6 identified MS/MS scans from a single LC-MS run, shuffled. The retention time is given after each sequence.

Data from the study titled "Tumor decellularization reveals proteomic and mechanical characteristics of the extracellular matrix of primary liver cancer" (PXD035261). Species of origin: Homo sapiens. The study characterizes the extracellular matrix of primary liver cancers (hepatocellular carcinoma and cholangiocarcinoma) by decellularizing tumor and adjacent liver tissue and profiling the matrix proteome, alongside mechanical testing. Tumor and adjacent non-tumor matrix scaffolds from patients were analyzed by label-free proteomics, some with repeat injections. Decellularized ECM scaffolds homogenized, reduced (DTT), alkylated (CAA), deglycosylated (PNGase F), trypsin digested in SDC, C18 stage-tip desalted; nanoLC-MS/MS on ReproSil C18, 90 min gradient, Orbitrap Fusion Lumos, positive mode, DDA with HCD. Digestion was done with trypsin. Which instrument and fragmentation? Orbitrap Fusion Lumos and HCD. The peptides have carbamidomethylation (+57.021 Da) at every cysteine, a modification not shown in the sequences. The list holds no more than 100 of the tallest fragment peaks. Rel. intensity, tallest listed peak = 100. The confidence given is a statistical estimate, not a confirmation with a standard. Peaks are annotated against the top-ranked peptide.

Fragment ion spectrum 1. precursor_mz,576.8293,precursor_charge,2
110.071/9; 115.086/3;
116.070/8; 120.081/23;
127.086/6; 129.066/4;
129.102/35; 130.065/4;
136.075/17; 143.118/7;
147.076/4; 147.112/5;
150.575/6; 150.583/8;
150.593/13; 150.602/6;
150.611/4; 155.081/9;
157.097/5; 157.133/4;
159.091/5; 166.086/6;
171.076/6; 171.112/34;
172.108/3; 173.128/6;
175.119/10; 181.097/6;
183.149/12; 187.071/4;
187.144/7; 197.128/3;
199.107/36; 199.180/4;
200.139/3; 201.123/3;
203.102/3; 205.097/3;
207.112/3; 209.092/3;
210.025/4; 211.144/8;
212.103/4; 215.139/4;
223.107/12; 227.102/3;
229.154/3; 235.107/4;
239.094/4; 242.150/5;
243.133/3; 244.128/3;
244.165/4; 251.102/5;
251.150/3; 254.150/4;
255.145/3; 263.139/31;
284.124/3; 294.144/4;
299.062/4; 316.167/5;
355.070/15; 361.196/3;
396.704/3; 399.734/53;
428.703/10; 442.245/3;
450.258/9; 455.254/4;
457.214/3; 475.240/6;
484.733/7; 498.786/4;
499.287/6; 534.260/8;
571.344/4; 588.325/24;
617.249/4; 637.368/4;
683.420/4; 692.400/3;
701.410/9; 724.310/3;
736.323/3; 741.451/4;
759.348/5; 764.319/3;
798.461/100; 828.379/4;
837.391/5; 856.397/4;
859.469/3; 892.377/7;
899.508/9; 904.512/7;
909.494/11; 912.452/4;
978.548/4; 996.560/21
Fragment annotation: [(175.119, "y_1 +R"), (361.196, "y_2 +W"), (475.240, "y_3 +N"), (588.325, "y_4 +I"), (701.410, "y_5 +I"), (798.461, "y_6 +P"), (399.734, "y_6^2+"), (899.508, "y_7 +T"), (450.258, "y_7^2+"), (996.560, "y_8 +P"), (498.786, "y_8^2+"), (157.097, "b_2 +GV"), (254.150, "b_3 +P"), (978.548, "b_9"), (129.102, "a_2"), (159.091, "Imm-W")]
Match: GVPTPIINWR - 99%
Eluted at 46.5 min

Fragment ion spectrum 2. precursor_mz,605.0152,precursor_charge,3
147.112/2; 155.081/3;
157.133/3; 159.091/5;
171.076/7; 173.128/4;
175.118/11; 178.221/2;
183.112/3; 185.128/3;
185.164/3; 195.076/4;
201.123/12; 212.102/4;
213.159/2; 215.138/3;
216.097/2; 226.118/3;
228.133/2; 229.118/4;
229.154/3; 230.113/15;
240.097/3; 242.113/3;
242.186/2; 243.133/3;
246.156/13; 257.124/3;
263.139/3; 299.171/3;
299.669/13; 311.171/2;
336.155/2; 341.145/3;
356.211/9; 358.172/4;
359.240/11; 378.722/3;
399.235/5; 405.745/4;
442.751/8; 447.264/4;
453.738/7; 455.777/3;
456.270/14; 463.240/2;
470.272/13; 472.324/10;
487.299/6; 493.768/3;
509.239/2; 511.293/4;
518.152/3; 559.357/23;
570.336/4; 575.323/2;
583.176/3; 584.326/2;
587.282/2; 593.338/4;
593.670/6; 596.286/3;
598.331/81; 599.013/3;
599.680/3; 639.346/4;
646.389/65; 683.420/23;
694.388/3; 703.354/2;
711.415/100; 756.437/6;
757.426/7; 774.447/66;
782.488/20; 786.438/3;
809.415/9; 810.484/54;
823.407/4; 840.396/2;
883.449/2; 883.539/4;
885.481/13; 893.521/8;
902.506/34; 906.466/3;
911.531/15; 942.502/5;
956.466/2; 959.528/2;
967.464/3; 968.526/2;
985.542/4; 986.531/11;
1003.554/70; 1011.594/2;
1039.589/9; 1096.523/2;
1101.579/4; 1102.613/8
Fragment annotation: [(175.118, "y_1 +R"), (246.156, "y_2 +A"), (359.240, "y_3 +I"), (472.324, "y_4 +L"), (559.357, "y_5 +S"), (646.389, "y_6 +S"), (774.447, "y_7 +Q"), (902.506, "y_8 +Q"), (1003.554, "y_9 +T"), (1102.613, "y_10 +V"), (399.235, "b_3 +REL"), (470.272, "b_4 +A"), (598.331, "b_5 +Q"), (299.669, "b_5^2+"), (711.415, "b_6 +L"), (356.211, "b_6^2+"), (810.484, "b_7 +V"), (405.745, "b_7^2+"), (911.531, "b_8 +T"), (456.270, "b_8^2+"), (1039.589, "b_9 +Q"), (584.326, "b_10^2+ +Q"), (756.437, "y_7-H2O"), (757.426, "y_7-NH3"), (378.722, "y_7-H2O^2+"), (885.481, "y_8-NH3"), (442.751, "y_8-H2O^2+"), (985.542, "y_9-H2O"), (986.531, "y_9-NH3"), (493.768, "y_9-NH3^2+"), (694.388, "b_6-NH3"), (893.521, "b_8-H2O"), (447.264, "b_8-H2O^2+"), (511.293, "b_9-H2O^2+"), (575.323, "b_10-H2O^2+"), (570.336, "a_5"), (683.420, "a_6"), (782.488, "a_7"), (883.539, "a_8"), (1011.594, "a_9"), (599.013, "parent-H2O^3+"), (157.133, "int. LA-CO"), (173.128, "int. VT-CO"), (183.112, "int. VT-H2O"), (185.128, "int. LA"), (185.164, "int. LV-CO"), (201.123, "int. VT"), (212.102, "int. TQ-H2O"), (213.159, "int. LV"), (215.138, "int. EL-CO"), (216.097, "int. QS"), (230.113, "int. TQ"), (243.133, "int. EL"), (257.124, "int. QQ"), (358.172, "int. TQQ")]
Match: RELAQLVTQQSSLIAR - 99%
Eluted at 40.1 min

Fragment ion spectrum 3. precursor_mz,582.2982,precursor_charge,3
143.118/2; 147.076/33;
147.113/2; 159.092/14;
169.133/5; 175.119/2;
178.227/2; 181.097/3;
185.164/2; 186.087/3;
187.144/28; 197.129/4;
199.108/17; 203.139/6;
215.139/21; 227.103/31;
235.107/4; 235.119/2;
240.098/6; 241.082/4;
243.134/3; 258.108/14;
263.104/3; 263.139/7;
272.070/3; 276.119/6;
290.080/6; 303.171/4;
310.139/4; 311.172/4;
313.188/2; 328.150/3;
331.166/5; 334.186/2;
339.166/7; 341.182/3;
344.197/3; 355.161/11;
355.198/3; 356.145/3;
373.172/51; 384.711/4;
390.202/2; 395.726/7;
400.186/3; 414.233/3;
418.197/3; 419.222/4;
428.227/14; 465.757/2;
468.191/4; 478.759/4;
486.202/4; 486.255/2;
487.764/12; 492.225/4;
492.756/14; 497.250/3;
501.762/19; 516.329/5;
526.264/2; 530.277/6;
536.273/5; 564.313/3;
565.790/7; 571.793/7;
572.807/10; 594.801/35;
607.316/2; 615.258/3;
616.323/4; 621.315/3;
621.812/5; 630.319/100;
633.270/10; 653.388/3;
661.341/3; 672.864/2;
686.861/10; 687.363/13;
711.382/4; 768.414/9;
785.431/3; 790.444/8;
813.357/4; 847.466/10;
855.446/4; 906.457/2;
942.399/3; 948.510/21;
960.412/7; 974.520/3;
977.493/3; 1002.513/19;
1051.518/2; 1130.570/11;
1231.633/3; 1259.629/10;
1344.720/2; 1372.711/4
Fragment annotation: [(147.076, "y_1 +Q"), (276.119, "y_2 +E"), (373.172, "y_3 +P"), (486.255, "y_4 +L"), (516.329, "b_4"), (653.388, "b_5 +H"), (768.414, "b_6 +D"), (384.711, "b_6^2+"), (855.446, "b_7 +S"), (428.227, "b_7^2+"), (1002.513, "b_8 +F"), (501.762, "b_8^2+"), (594.801, "b_9^2+ +W"), (1259.629, "b_10 +A"), (630.319, "b_10^2+"), (1372.711, "b_11 +L"), (686.861, "b_11^2+"), (258.108, "y_2-H2O"), (355.161, "y_3-H2O"), (356.145, "y_3-NH3"), (419.222, "b_7-H2O^2+"), (492.756, "b_8-H2O^2+"), (621.315, "b_10-H2O^2+"), (621.812, "b_10-NH3^2+"), (974.520, "a_8"), (1231.633, "a_10"), (1344.720, "a_11"), (199.108, "int. PE-CO"), (227.103, "int. PE"), (235.107, "int. SF"), (492.225, "int. SFWA"), (159.092, "Imm-W"), (687.363, "b_11^2+ 13C")]
Match: RFLVHDSFWALPEQ - 99%
Eluted at 49.1 min

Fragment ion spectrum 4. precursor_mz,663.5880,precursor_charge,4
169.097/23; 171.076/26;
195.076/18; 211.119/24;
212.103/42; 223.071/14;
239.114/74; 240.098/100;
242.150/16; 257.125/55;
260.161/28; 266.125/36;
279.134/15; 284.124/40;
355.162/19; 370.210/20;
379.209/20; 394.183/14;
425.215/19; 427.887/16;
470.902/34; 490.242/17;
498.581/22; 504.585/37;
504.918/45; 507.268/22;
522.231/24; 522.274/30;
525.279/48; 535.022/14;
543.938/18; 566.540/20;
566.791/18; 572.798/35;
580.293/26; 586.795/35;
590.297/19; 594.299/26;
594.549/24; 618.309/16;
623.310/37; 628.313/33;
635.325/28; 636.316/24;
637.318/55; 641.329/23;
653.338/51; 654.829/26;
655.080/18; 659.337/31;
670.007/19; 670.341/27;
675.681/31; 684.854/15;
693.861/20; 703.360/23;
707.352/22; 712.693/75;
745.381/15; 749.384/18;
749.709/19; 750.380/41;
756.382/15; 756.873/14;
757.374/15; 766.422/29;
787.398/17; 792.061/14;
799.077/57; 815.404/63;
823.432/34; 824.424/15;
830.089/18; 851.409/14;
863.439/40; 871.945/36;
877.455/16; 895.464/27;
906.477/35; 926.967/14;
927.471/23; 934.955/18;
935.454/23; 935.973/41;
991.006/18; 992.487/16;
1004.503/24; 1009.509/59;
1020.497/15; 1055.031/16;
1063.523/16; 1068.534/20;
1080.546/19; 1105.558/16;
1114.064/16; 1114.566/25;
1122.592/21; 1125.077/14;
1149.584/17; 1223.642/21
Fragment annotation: [(260.161, "y_2 +LQ"), (525.279, "y_4 +HQ"), (653.338, "y_5 +Q"), (766.422, "y_6 +I"), (895.464, "y_7 +E"), (1009.509, "y_8 +N"), (1122.592, "y_9 +L"), (1223.642, "y_10 +T"), (745.381, "y_12^2+ +HE"), (871.945, "y_15^2+ +PGV"), (1114.064, "y_20^2+"), (1149.584, "y_21^2+ +A"), (799.077, "y_22^3+ +P"), (257.125, "b_2 +QQ"), (425.215, "b_4 +PA"), (1063.523, "b_11"), (242.150, "y_2-H2O"), (370.210, "y_3-H2O"), (507.268, "y_4-H2O"), (636.316, "y_5-NH3"), (877.455, "y_7-H2O"), (992.487, "y_8-NH3"), (1105.558, "y_9-NH3"), (863.439, "y_15-NH3^2+"), (239.114, "b_2-H2O"), (240.098, "b_2-NH3"), (522.231, "b_5-H2O"), (572.798, "b_12-H2O^2+"), (641.329, "b_13-H2O^2+"), (934.955, "b_18-NH3^2+"), (991.006, "b_19-H2O^2+"), (1055.031, "b_20-H2O^2+"), (659.337, "parent-NH3^4+"), (284.124, "int. PAD"), (355.162, "int. PADA"), (379.209, "int. IQH"), (394.183, "int. QHQ"), (935.454, "b_18-NH3^2+ 13C"), (1114.566, "y_20^2+ 13C")]
Match: QQPADAAARPGVHETLNEIQHQLQ - 99%
Eluted at 38.4 min

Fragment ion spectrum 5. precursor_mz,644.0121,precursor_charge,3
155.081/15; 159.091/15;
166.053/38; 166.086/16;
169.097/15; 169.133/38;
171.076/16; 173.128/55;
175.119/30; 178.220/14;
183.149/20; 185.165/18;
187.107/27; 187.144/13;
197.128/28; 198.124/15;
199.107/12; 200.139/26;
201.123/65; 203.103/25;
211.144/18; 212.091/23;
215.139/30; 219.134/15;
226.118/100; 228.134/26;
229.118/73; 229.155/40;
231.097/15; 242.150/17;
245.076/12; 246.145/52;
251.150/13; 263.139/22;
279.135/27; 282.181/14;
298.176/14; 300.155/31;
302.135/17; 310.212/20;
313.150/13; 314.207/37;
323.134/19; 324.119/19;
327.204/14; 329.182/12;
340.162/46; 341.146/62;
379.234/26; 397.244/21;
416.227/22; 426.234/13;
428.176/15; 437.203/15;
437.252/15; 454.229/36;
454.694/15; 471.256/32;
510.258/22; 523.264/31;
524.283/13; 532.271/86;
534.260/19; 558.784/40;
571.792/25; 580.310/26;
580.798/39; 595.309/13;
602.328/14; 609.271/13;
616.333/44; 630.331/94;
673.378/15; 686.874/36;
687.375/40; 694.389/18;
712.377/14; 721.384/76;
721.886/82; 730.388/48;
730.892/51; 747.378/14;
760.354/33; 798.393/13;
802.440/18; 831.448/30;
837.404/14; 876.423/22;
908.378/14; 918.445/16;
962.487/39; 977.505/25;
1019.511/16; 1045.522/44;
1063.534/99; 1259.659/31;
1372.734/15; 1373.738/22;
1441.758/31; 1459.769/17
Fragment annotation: [(246.145, "y_2 +NL"), (471.256, "y_4 +PQ"), (187.107, "b_2 +VS"), (437.252, "b_4 +IH"), (524.283, "b_5 +S"), (694.389, "b_7 +LG"), (831.448, "b_8 +H"), (416.227, "b_8^2+"), (962.487, "b_9 +M"), (1063.534, "b_10 +T"), (532.271, "b_10^2+"), (580.798, "b_11^2+ +P"), (1259.659, "b_12 +V"), (630.331, "b_12^2+"), (1372.734, "b_13 +L"), (686.874, "b_13^2+"), (1459.769, "b_14 +S"), (730.388, "b_14^2+"), (228.134, "y_2-H2O"), (229.118, "y_2-NH3"), (454.229, "y_4-NH3"), (169.097, "b_2-H2O"), (282.181, "b_3-H2O"), (1045.522, "b_10-H2O"), (523.264, "b_10-H2O^2+"), (571.792, "b_11-H2O^2+"), (1441.758, "b_14-H2O"), (721.384, "b_14-H2O^2+"), (298.176, "int. TPV"), (310.212, "int. PVL"), (313.150, "int. SPQ"), (340.162, "int. PQN"), (397.244, "int. PVLS"), (426.234, "int. LSPQ"), (687.375, "b_13^2+ 13C"), (721.886, "b_14-H2O^2+ 13C"), (730.892, "b_14^2+ 13C"), (1373.738, "b_13 13C")]
Match: VSIHSLGHMTPVLSPQNL - 99%
Eluted at 45.6 min

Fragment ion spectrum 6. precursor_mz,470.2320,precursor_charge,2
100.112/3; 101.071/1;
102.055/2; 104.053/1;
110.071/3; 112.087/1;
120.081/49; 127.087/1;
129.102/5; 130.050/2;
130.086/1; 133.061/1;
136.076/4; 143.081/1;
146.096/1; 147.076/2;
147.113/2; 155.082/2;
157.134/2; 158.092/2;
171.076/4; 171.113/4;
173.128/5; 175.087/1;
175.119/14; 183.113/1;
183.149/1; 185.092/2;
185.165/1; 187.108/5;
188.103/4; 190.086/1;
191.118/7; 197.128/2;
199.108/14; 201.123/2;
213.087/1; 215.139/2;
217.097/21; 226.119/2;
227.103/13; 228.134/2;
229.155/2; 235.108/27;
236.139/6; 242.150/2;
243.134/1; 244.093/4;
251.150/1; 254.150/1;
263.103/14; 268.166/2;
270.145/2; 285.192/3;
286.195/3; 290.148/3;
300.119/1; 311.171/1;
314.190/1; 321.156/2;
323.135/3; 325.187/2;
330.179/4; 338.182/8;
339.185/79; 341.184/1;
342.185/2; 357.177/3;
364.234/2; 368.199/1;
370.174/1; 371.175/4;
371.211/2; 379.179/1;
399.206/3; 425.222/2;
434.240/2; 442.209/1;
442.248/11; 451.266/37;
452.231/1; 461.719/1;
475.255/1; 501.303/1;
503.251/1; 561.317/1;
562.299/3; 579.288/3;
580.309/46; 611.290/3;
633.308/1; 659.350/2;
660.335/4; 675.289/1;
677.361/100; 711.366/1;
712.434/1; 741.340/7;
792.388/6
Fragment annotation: [(175.119, "y_1 +R"), (338.182, "y_2 +Y"), (451.266, "y_3 +L"), (580.309, "y_4 +E"), (677.361, "y_5 +P"), (339.185, "y_5^2+"), (792.388, "y_6 +D"), (263.103, "b_2 +FD"), (158.092, "y_1-NH3"), (321.156, "y_2-NH3"), (434.240, "y_3-NH3"), (562.299, "y_4-H2O"), (659.350, "y_5-H2O"), (660.335, "y_5-NH3"), (330.179, "y_5-H2O^2+"), (235.108, "a_2"), (461.719, "parent-NH3^2+"), (185.092, "int. DP-CO"), (199.108, "int. PE-CO"), (213.087, "int. DP"), (215.139, "int. EL-CO"), (227.103, "int. PE"), (243.134, "int. EL"), (503.251, "int. PELY"), (102.055, "Imm-E"), (112.087, "Imm-R-NH3"), (120.081, "Imm-F"), (136.076, "Imm-Y")]
Match: FDPELYR - 99%
Eluted at 35.2 min